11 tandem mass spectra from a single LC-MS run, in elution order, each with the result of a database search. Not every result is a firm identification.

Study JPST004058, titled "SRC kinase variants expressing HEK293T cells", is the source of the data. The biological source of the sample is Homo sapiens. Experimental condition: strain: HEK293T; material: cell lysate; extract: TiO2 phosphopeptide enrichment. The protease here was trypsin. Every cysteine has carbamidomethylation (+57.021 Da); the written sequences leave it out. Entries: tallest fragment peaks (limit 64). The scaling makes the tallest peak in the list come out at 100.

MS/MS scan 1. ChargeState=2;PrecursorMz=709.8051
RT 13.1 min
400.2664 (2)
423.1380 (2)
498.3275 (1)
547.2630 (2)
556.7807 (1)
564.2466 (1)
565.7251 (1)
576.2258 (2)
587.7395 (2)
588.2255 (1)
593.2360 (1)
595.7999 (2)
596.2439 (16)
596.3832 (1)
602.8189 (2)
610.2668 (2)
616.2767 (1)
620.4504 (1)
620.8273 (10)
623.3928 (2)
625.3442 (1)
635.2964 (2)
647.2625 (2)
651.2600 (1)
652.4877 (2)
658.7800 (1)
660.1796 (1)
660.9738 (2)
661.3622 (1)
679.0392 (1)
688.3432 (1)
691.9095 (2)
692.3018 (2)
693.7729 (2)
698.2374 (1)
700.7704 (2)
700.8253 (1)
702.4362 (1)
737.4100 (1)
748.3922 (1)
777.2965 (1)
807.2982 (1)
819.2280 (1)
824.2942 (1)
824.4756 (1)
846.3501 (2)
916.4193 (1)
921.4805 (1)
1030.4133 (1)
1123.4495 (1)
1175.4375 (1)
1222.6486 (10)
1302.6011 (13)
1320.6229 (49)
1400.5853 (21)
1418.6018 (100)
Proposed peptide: CRT[+79.9663]LSGS[+79.9663]PRPK
Confidence in the match: 30%
Close rivals: CRTLS[+79.9663]GS[+79.9663]PRPK 25%
The site of the modification is ambiguous.
Explained peaks (best match): y3 (400.2664); b9 (1175.4375); b9^2 (588.2255); b4-18 (593.2360); parent (1418.6018)

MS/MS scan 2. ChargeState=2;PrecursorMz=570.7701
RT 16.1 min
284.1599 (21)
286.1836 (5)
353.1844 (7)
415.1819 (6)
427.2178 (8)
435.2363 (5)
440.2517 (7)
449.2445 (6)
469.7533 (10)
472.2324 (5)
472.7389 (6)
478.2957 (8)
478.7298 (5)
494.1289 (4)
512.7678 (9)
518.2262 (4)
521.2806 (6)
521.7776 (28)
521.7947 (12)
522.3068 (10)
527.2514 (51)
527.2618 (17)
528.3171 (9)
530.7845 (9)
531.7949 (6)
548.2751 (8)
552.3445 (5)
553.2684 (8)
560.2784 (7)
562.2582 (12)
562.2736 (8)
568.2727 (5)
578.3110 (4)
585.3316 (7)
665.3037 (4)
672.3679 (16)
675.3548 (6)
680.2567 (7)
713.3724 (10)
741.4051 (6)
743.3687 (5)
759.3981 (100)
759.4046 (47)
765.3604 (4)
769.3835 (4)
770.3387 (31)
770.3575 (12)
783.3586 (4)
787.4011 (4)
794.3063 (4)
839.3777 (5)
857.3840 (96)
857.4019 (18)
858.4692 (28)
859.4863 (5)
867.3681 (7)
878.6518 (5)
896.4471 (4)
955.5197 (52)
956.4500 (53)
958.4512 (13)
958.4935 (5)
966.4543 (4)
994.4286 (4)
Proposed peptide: SPVSSQQS[+79.9663]LK
Confidence in the match: 98%
Explained peaks: y6 (770.3387); y7 (857.3840); y8 (956.4500); y8^2 (478.7298); y9^2 (527.2514); b3 (284.1599); b9 (994.4286); y5-98 (585.3316); y5-18 (665.3037); y6-98 (672.3679); y7-98 (759.3981); y7-18 (839.3777); y8-98 (858.4692); y9-98 (955.5197); b4-18 (353.1844); b6-18 (568.2727); b8-98 (783.3586); b9-98 (896.4471); parent-98^2 (521.7776); parent-17^2 (562.2582)

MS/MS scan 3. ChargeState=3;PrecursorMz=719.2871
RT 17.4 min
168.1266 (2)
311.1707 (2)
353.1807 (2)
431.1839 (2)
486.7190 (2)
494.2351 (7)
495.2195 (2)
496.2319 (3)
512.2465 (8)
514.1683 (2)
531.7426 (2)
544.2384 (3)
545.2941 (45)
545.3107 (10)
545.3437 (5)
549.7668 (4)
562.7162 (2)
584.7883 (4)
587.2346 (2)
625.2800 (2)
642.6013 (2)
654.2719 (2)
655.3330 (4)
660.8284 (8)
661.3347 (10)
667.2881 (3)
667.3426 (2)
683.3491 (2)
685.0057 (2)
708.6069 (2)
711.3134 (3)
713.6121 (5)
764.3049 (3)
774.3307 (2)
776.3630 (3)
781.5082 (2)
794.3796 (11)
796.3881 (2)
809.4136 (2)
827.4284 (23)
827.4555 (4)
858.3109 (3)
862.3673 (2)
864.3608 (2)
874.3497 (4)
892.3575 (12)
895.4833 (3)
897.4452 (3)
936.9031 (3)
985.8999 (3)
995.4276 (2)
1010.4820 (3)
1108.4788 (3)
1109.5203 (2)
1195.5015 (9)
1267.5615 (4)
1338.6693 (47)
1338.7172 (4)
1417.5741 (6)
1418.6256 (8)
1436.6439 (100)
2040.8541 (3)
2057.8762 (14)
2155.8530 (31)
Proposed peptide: NAY[+79.9663]SSSHLEPESSSQHCR
Confidence in the match: 35%
Close rivals: NAYS[+79.9663]SSHLEPESSSQHCR 20%; NAYSS[+79.9663]SHLEPESSSQHCR 15%; NAYSSS[+79.9663]HLEPESSSQHCR 10%
The site of the modification is ambiguous.
Explained peaks (best match): y6 (774.3307); y7^2 (431.1839); y9^2 (544.2384); y15^2 (864.3608); y16^2 (985.8999); parent-17^3 (713.6121); parent (2155.8530)

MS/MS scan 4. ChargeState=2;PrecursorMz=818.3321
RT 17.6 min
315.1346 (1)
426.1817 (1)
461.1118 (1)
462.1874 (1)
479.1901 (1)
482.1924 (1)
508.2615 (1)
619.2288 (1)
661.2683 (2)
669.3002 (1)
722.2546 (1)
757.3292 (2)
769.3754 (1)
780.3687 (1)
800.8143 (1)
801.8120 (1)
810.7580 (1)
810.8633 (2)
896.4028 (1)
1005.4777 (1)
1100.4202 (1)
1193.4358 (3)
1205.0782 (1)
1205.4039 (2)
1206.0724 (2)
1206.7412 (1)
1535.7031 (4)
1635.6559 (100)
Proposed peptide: AQDKPY[+79.9663]ICTDCGK
Confidence in the match: 85%
Explained peaks: y4 (479.1901); y9 (1193.4358); y10^2 (661.2683); b3 (315.1346); b7 (896.4028); y6-18 (722.2546); parent (1635.6559)

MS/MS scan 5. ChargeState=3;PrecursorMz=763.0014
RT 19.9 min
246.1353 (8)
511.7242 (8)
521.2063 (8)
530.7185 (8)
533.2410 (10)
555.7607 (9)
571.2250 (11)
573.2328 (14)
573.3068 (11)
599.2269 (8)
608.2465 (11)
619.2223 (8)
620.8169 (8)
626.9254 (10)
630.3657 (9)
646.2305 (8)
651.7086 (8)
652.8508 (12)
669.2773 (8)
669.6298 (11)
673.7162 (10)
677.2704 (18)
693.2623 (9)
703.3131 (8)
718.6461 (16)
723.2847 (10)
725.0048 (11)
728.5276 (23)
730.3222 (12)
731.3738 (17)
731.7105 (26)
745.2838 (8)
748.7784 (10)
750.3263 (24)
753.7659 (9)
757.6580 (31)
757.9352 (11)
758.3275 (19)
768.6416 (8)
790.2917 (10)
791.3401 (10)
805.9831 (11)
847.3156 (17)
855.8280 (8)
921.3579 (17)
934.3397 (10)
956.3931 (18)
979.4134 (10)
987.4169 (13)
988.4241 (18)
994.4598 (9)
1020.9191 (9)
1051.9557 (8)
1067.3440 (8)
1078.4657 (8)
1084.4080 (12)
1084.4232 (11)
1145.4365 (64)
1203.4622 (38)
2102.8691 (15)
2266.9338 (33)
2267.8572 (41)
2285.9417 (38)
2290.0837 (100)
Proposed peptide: AIEPQKEEADENY[+79.9663]NSVNTR
Confidence in the match: 45%
Close rivals: AIEPQKEEADENYNS[+79.9663]VNTR 10%
The site of the modification is ambiguous.
Explained peaks (best match): y16^2 (987.4169); y17 (2102.8691); y17^2 (1051.9557)

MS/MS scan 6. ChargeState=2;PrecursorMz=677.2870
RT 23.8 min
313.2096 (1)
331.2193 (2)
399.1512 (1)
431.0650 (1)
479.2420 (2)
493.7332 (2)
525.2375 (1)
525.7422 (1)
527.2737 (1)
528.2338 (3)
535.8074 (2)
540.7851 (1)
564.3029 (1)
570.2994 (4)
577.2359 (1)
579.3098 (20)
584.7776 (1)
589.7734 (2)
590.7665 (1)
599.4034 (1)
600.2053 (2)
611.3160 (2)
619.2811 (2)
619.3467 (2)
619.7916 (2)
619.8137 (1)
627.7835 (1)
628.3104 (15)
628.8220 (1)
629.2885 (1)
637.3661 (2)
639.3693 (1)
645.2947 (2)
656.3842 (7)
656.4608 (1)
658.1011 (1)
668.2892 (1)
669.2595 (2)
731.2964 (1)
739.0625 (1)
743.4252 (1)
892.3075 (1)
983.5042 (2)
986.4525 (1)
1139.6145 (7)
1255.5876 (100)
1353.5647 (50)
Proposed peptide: SLS[+79.9663]Y[+79.9663]SPVERR
Confidence in the match: 80%
Close rivals: SLS[+79.9663]YS[+79.9663]PVERR 5%
The site of the modification is ambiguous.
Explained peaks (best match): y2 (331.2193); y5 (656.3842); y6 (743.4252); y7 (986.4525); y7^2 (493.7332); y8^2 (577.2359); y5-17 (639.3693); y8-98^2 (528.2338); y9-98^2 (584.7776); b5-98 (600.2053); parent-98^2 (628.3104); parent-18^2 (668.2892); parent (1353.5647)

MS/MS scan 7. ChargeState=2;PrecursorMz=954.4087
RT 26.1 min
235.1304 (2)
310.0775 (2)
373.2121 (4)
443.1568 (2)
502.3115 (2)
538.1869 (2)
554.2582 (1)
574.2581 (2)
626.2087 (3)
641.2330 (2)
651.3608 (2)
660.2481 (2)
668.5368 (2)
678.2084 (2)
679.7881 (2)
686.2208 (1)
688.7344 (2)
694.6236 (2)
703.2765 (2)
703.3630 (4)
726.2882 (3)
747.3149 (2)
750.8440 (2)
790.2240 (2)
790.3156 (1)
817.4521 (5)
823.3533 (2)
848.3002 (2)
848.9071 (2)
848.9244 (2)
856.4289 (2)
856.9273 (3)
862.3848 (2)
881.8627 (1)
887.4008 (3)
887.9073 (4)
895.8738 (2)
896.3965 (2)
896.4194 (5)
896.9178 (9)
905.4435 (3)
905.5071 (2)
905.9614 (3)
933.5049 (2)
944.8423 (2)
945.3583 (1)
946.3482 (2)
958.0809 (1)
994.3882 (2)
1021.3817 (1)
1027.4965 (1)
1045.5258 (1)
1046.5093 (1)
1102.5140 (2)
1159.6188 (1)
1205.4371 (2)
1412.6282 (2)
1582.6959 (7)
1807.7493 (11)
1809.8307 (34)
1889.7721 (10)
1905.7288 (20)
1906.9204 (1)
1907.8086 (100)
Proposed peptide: NLTS[+79.9663]S[+79.9663]SLNDISDKPEK
Confidence in the match: 35%
Close rivals: NLTS[+79.9663]SS[+79.9663]LNDISDKPEK 35%; NLTS[+79.9663]SSLNDIS[+79.9663]DKPEK 10%
The site of the modification is ambiguous.
Explained peaks (best match): y3 (373.2121); y6 (703.3630); y9 (1045.5258); y12 (1412.6282); y13^2 (790.3156); b10 (1205.4371); y9-18 (1027.4965); y14-98 (1582.6959); b9-98 (994.3882); parent (1907.8086)

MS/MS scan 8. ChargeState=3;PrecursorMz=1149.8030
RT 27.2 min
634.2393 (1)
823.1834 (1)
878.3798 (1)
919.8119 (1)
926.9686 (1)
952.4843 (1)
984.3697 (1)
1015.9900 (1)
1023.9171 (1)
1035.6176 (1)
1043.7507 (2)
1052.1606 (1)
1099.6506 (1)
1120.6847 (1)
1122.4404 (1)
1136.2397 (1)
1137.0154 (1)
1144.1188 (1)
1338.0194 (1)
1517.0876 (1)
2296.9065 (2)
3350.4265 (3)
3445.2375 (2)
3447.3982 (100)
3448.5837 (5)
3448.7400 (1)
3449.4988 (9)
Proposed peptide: REES[+79.9663]PMDVDQPSPSAQDTQSIASDGT[+79.9663]PQGEK
Confidence in the match: 20%
Close rivals: REES[+79.9663]PMDVDQPS[+79.9663]PSAQDTQSIASDGTPQGEK 10%; REES[+79.9663]PMDVDQPSPSAQDTQSIAS[+79.9663]DGTPQGEK 10%; REES[+79.9663]PMDVDQPSPSAQDTQS[+79.9663]IASDGTPQGEK 5%
The site of the modification is ambiguous.
Explained peaks (best match): y28^2 (1517.0876); b10^2 (634.2393); parent-17^3 (1144.1188); parent (3447.3982)

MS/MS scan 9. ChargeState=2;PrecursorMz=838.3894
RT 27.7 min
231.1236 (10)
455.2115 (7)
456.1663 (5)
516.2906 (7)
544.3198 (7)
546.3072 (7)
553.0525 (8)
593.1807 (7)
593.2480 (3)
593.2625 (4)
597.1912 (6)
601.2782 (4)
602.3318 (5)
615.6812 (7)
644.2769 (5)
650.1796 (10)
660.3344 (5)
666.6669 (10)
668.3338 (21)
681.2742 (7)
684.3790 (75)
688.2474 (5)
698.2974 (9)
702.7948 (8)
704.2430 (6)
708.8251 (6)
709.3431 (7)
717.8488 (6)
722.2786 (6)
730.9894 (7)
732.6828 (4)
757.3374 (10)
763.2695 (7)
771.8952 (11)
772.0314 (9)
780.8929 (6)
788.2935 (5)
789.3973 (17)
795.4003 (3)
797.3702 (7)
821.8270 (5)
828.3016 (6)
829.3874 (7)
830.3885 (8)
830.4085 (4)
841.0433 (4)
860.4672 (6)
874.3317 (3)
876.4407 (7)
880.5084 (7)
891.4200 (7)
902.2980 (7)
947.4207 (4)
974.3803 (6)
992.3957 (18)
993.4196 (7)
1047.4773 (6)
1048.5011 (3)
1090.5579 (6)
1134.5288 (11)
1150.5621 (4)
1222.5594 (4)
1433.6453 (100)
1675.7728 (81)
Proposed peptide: ELPDSSS[+79.9663]PVPANNIR
Confidence in the match: 55%
Close rivals: ELPDSS[+79.9663]SPVPANNIR 35%
The site of the modification is ambiguous.
Explained peaks (best match): y4 (516.2906); y6 (684.3790); y8 (880.5084); y10 (1134.5288); y13 (1433.6453); b4 (455.2115); b9 (992.3957); y13-98^2 (668.3338); b7-98 (698.2974); b9-18 (974.3803); parent-98^2 (789.3973); parent-18^2 (829.3874); parent (1675.7728)

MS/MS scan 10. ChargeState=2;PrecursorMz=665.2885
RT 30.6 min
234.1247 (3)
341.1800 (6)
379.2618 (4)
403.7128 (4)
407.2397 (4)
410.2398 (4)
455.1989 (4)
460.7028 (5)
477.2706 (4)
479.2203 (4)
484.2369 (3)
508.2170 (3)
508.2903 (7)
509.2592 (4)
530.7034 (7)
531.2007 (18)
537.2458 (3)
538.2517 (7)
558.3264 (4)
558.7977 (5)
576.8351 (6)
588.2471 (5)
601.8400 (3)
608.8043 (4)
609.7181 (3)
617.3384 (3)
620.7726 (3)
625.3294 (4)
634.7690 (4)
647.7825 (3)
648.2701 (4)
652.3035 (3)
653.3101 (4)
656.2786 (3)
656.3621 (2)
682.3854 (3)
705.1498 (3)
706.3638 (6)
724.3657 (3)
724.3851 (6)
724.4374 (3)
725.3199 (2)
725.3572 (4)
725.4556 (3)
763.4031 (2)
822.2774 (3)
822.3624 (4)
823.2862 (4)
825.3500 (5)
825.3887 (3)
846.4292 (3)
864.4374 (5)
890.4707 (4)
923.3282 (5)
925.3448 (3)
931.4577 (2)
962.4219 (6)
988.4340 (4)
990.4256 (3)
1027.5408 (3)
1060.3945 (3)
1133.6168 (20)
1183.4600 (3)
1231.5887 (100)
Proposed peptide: GVLHTFS[+79.9663]PS[+79.9663]PK
Confidence in the match: 95%
Explained peaks: y4 (508.2170); y6 (822.2774); y7 (923.3282); y8 (1060.3945); y8^2 (530.7034); b4 (407.2397); b5 (508.2903); b7 (822.3624); b10 (1183.4600); y4-98 (410.2398); y7-98 (825.3500); y8-98 (962.4219); y9-98^2 (538.2517); b7-98 (724.3851); b9-98 (988.4340); parent-18^2 (656.2786)

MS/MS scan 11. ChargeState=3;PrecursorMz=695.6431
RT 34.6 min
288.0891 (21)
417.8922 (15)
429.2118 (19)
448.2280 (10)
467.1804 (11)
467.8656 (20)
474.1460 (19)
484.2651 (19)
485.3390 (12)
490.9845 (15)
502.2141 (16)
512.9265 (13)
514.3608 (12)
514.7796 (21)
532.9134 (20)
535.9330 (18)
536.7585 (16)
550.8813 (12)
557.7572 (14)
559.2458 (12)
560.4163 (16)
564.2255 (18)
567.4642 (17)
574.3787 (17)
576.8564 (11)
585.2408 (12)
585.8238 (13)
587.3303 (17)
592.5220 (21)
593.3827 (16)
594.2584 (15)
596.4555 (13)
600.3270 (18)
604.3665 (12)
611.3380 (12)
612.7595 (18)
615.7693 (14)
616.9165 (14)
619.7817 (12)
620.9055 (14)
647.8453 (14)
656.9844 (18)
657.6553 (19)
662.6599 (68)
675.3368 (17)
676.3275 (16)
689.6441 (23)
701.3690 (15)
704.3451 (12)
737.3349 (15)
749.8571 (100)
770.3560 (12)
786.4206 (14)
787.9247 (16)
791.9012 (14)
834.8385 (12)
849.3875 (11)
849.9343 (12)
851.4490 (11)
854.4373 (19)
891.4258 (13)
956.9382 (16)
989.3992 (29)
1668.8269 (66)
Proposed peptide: GDDEGIFISRVS[+79.9663]EEGPAAR
Confidence in the match: 60%
Close rivals: GDDEGIFIS[+79.9663]RVSEEGPAAR 30%
The site of the modification is ambiguous.
Explained peaks (best match): y11^2 (619.7817); y12^2 (676.3275); y13^2 (749.8571); y15 (1668.8269); y17^2 (956.9382); b5 (474.1460); b10-18^2 (536.7585); parent-18^3 (689.6441)